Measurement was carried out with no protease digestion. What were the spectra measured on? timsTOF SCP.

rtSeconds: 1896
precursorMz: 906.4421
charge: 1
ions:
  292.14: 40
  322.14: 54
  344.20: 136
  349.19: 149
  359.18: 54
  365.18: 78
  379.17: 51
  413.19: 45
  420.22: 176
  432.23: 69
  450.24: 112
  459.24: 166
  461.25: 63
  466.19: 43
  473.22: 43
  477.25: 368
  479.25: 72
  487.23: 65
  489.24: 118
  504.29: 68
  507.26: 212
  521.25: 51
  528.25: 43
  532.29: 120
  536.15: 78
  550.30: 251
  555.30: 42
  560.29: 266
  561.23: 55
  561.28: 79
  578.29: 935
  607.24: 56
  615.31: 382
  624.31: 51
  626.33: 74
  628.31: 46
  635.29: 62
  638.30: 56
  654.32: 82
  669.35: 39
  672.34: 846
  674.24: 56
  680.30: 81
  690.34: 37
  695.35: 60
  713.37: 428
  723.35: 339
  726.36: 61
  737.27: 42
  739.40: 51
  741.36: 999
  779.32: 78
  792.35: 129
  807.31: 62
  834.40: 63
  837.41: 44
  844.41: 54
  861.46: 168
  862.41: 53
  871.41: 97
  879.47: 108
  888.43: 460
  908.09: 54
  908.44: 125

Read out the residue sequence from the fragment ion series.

The 1+ precursor at m/z 906.4421 corresponds to a neutral mass of 905.435 Da.

In the y series, reading runs from the C-terminus and begins at water plus a proton (19.018):
y 487.23: +468.21 = a stretch of undetermined residues
y 615.31: +128.08 = K
y 672.34: +57.03 = G
How far from the last y ion to MH+? 234.10 = a gap (could be A + Y, or F + S, or H + P, in either order)

b series, read from the N-terminus, starting from a proton (1.007):
b 292.14: +291.13 = a gap (could be Q + Y, in either order)
b 420.22: +128.08 = K
b 477.25: +57.03 = G
b 578.29: +101.04 = T
b 741.36: +163.07 = Y
From the final b ion to the full peptide (MH+, water subtracted): 147.07 = F

Sequence with mass gaps: {234.10}GKGTYF.

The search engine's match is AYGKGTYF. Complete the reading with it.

Gap 234.10 -> AY (234.100)
Whole peptide: calculated 905.428 Da, measured 905.435.

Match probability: 0.99
Annotated peaks:
b(7): 741.36
b(6): 578.29
y(6): 672.34
precursor-H2O: 888.43
a(7): 713.37
y(5): 615.31
b(5): 477.25
b(7)-H2O: 723.35
b(6)-H2O: 560.29
a(6): 550.30
b(4): 420.22
b(5)-H2O: 459.24
int(YGK): 349.19
int(GKGT): 344.20
int(KGTY): 450.24
y(6)-H2O: 654.32
b(6)-NH3: 561.28
y(4): 487.23
int(GTY): 322.14
b(3): 292.14